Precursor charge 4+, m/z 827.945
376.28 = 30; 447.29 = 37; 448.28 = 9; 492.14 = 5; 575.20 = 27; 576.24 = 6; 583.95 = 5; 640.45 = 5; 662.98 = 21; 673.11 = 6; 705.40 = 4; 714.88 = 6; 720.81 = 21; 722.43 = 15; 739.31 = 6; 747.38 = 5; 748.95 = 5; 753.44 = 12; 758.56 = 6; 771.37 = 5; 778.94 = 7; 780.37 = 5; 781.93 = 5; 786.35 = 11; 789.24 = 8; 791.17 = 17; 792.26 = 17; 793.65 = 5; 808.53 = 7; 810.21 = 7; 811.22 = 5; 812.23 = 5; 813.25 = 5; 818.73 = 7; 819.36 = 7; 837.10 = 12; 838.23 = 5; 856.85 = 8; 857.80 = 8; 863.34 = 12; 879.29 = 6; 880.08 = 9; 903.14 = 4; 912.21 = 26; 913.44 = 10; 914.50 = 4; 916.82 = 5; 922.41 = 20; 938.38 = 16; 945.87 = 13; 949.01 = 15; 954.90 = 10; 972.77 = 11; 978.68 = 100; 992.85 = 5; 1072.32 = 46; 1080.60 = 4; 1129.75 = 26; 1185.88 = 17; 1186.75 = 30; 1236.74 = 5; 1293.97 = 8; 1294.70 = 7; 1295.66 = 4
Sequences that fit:
* (tmt)-IPSIVSSPLNSPLDRS(ph)GIDITDFQAK(tmt)	0.55
* (tmt)-IPSIVSSPLNS(ph)PLDRSGIDITDFQAK(tmt)	0.25
* (tmt)-IPSIVSS(ph)PLNSPLDRSGIDITDFQAK(tmt)	0.10
Precursor neutral mass: 3307.751 Da
Ion assignments (best match): {"376.28": "y1", "447.29": "y2", "575.20": "y3", "722.43": "y4", "938.38": "y6", "992.85": "y15^2", "739.31": "b5", "1072.32": "b18^2", "1129.75": "b19^2", "1185.88": "b20^2", "1293.97": "b22^2", "705.40": "y4-NH3", "819.36": "y5-H2O", "1080.60": "b19-H3PO4^2", "448.28": "y2 M+1", "576.24": "y3 M+1"}

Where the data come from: Species of origin: Homo sapiens. Sample details: strain: HEK293T; material: cells; extract: phosphopeptide enrichment (Fe-NTA); fraction: 1. Protease used: trypsin. The measurements used Orbitrap Fusion Lumos as the mass spectrometer and CID for fragmentation. Fragment tolerance: 0.5 m/z.